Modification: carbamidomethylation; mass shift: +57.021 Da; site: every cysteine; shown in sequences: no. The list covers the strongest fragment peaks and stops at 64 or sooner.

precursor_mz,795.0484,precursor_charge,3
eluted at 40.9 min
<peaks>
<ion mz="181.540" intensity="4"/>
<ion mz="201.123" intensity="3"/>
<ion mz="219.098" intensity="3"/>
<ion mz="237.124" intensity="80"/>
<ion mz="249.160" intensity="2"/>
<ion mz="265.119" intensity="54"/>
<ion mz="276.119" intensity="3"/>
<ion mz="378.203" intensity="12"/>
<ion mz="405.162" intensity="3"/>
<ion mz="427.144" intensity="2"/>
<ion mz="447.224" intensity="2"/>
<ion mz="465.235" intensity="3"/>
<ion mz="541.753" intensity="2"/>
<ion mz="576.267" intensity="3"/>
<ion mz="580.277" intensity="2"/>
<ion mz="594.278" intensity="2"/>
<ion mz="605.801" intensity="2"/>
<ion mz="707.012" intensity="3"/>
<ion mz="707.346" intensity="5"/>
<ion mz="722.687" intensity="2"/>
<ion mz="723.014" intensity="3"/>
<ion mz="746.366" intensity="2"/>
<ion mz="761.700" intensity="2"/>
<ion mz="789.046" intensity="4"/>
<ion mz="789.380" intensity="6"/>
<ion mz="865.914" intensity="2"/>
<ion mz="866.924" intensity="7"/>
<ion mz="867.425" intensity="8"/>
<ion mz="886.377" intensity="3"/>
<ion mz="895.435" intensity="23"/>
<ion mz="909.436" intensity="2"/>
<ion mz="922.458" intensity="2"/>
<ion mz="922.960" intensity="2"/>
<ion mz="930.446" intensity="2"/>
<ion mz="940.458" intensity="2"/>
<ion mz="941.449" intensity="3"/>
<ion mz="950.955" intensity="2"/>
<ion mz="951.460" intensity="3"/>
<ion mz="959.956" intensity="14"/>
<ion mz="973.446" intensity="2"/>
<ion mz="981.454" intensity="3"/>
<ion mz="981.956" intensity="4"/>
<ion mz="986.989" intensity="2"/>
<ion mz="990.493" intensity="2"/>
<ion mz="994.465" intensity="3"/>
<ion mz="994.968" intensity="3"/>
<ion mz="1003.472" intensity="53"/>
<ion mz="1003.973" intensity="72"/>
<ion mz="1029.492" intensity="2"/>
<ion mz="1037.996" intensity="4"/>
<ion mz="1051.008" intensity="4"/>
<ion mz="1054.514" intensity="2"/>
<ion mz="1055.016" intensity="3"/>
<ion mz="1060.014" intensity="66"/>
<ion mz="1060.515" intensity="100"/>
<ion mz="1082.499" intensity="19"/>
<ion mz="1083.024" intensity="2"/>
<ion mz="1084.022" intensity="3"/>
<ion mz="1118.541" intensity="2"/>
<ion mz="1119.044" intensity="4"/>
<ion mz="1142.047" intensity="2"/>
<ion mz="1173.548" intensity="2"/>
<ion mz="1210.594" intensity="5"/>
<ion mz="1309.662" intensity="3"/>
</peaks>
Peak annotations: 219.098 y2 +AE, 276.119 y3 +G, 427.144 y4 +E(na), 886.377 y9, 1082.499 y11 +PV, 1210.594 y12 +K, 605.801 y12++, 1309.662 y13 +V, 866.924 y16++ +PYY, 895.435 y17++ +G, 959.956 y18++ +E, 1003.472 y19++ +S, 1060.014 y20++ +L, 707.012 y20+++, 265.119 b2 +TY, 378.203 b3 +L, 465.235 b4 +S, 594.278 b5 +E, 1173.548 b10, 1054.514 b19++, 1083.024 b20++ +G, 1118.541 b21++ +A, 950.955 y18-H2O++, 994.465 y19-H2O++, 994.968 y19-NH3++, 1051.008 y20-H2O++, 447.224 b4-H2O, 576.267 b5-H2O, 237.124 a2, 789.046 precursor-H2O+++, 789.380 precursor-NH3+++, 201.123 LS internal, 707.346 y20+++ isotope, 867.425 y16++ isotope, 951.460 y18-H2O++ isotope, 1003.973 y19++ isotope, 1055.016 b19++ isotope, 1060.515 y20++ isotope, 1119.044 b21++ isotope
Sequence: TYLSEGPYYVKPVSTTAVEGAE + a sodium ion in place of a proton (+21.982 Da) (site open) (prob. 90%)

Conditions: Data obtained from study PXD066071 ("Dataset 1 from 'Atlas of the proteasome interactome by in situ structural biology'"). Sampled organism(s): Homo sapiens. Cells crosslinked with SDA and UV, streptavidin pull-down, TEV elution, digestion; peptides fractionated by size exclusion (Superdex 30) then SCX; Orbitrap Eclipse, BoxCar acquisition, optional FAIMS. Sample conditions: treatment: in situ SDA crosslinking with UV; fraction: SEC fraction 7. The sample was digested using trypsin. Instrument | Orbitrap Eclipse.